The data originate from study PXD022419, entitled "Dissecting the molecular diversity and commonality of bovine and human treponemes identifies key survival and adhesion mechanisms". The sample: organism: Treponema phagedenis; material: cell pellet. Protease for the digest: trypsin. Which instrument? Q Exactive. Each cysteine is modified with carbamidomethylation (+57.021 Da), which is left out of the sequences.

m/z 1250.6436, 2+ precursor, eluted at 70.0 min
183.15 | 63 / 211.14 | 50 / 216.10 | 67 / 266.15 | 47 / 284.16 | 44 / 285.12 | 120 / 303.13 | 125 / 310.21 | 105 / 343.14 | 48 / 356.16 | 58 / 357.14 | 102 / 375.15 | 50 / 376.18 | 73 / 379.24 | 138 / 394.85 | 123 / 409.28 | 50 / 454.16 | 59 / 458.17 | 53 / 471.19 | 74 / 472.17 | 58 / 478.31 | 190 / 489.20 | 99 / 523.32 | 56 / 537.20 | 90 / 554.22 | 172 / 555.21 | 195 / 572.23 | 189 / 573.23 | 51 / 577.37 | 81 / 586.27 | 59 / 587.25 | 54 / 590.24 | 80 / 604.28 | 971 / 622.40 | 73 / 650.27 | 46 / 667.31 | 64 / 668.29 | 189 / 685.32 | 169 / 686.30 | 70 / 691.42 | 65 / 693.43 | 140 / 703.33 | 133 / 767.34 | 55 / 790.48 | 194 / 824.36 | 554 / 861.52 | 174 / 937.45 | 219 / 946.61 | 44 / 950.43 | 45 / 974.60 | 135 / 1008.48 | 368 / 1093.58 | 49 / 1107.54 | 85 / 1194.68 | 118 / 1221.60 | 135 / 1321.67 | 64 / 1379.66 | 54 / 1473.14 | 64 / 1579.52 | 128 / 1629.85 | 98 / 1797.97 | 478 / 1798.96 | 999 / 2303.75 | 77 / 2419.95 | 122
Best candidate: TNSADTIPAPIVVNVAIGYPMNDK (99%)
Intensity explained: 71% | Protein match: Flagellar protein FliL (fliL, Q56333) | Residues: 91-114 | Precursor neutral mass: 2499.273 Da
Explained peaks:
ion	m/z
internal-IP-CO	183.15
internal-IP	211.14
b(2)	216.10
internal-PAP	266.15
b(3)-H2O	285.12
b(3)	303.13
internal-PIV	310.21
internal-PMN	343.14
b(4)-H2O	356.16
b(4)-NH3	357.14
internal-SADT	375.15
y(3)	376.18
internal-IPAP	379.24
internal-PIVV	409.28
internal-PMND	458.17
b(5)-H2O	471.19
b(5)-NH3	472.17
internal-PAPIV	478.31
b(5)	489.20
internal-PIVVN	523.32
b(6)-H2O	572.23
internal-PAPIVV	577.37
y(5)-H2O	586.27
y(5)-NH3	587.25
b(6)	590.24
y(5)	604.28
internal-PIVVNV	622.40
b(7)-H2O	685.32
b(7)-NH3	686.30
b(7)	703.33
y(6)	767.34
y(7)	824.36
y(8)	937.45
y(9)	1008.48
y(10)	1107.54
y(11)	1221.60
y(17)	1797.97
y(17) isotope	1798.96